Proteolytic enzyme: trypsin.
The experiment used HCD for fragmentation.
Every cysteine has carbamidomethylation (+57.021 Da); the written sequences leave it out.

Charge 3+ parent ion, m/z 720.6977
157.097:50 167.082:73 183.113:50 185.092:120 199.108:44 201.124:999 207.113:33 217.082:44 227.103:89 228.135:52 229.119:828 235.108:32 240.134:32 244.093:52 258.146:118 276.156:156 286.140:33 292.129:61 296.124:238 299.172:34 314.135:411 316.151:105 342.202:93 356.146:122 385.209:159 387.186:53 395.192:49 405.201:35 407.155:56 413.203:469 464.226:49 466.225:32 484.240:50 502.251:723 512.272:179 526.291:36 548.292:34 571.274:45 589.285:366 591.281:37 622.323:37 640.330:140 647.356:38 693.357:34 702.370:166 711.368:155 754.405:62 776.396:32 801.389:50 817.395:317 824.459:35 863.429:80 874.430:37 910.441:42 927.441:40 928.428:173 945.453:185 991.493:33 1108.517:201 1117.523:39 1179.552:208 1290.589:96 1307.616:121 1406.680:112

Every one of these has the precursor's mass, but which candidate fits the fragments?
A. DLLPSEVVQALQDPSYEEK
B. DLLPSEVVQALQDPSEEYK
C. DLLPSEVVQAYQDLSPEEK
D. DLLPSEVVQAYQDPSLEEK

C. How many b and y ions match? 10 for A, 8 for B, 15 for C and 13 for D.

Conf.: 0.99
Peak labels: internal PS-CO 157.097 | internal PS-H2O 167.082 | internal PS 185.092 | internal PE-CO 199.108 | a2 201.124 | internal AY-CO 207.113 | internal SE 217.082 | internal PE 227.103 | internal VQ 228.135 | b2 229.119 | internal AY 235.108 | internal QD 244.093 | y2-H2O 258.146 | y2 276.156 | y5-H2O^2+ 286.140 | internal YQ 292.129 | internal PSE-H2O 296.124 | internal VQA 299.172 | internal PSE 314.135 | internal SEV 316.151 | b3 342.202 | internal PEE 356.146 | y3-H2O 387.186 | y3 405.201 | internal YQD 407.155 | internal PSEV 413.203 | y8-H2O^2+ 464.226 | y4-H2O 484.240 | y4 502.251 | internal PSEVV 512.272 | b5 526.291 | y5-H2O 571.274 | y5 589.285 | internal PSEVVQ 640.330 | y6 702.370 | b7 754.405 | y7 817.395 | y8-H2O 927.441 | y8-NH3 928.428 | y8 945.453 | y9 1108.517 | y10 1179.552 | y11-NH3 1290.589 | y11 1307.616 | y12 1406.680
Probable second peptide in the scan: ISQWTNAIADAQSEVEMLR [z=3] - y5 647.356 | y6 776.396 | b7 801.389 | y7 863.429 | y8 991.493